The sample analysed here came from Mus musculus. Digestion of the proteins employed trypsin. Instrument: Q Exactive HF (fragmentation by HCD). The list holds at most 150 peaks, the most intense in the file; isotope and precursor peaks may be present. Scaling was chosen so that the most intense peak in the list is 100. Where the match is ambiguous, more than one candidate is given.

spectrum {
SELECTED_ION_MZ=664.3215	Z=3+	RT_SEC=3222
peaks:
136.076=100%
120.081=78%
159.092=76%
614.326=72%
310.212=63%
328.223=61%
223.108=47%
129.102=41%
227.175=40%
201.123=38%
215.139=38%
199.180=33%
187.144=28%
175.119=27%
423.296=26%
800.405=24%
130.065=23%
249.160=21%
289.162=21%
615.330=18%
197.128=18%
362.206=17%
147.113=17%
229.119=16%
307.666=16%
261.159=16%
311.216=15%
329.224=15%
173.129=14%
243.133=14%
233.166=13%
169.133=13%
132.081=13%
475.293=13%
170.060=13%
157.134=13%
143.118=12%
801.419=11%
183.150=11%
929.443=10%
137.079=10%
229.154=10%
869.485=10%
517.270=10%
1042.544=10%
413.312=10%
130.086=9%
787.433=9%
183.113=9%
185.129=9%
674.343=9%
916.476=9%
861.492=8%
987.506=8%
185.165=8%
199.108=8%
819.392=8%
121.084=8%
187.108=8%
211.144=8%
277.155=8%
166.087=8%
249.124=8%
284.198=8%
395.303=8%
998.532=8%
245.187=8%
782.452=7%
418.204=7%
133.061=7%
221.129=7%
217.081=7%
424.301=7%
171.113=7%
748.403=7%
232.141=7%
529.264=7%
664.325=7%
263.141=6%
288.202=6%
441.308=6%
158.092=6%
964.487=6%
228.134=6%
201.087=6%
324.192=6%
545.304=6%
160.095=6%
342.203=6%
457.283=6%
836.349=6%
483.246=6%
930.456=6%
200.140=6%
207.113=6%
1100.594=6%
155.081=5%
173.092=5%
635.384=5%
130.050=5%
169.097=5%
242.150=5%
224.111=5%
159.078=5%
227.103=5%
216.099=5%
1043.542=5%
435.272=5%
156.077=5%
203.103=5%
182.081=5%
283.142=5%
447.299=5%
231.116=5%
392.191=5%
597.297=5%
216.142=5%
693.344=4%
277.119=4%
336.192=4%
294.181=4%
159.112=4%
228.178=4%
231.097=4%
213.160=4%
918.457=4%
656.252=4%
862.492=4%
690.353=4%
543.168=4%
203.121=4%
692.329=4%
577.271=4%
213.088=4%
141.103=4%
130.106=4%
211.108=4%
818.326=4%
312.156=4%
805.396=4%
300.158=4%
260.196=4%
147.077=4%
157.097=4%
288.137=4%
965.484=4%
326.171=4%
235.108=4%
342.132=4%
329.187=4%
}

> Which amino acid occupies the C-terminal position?
Arginine [R].

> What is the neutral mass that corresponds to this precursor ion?
It is 1989.943 Da, since (m/z − 1.00728) × 3 gives that value.

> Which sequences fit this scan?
{"LYSGDNDAILEWPVENR": 0.99}

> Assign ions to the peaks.
y1	175.12
y2	289.16
y3	418.20
y4	517.27
y5	614.33
y5^2+	307.67
y6	800.41
y7	929.44
b2	277.16
b8	836.35
y1-NH3	158.09
y5-NH3	597.30
y6-NH3^2+	392.19
b8-H2O	818.33
a2	249.16
a3	336.19
parent^3+	664.33
int(DAI)	300.16
int(PVE)	326.17
imm Y	136.08
imm W	159.09
imm Y iso1	137.08
imm W iso1	160.10
y5 iso1	615.33

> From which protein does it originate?
Meprin A subunit alpha (Mep1a, P28825), residues 489 to 505.

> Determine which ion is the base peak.
The peak at m/z 136.076 belongs to imm Y, i.e. the immonium ion of tyrosine.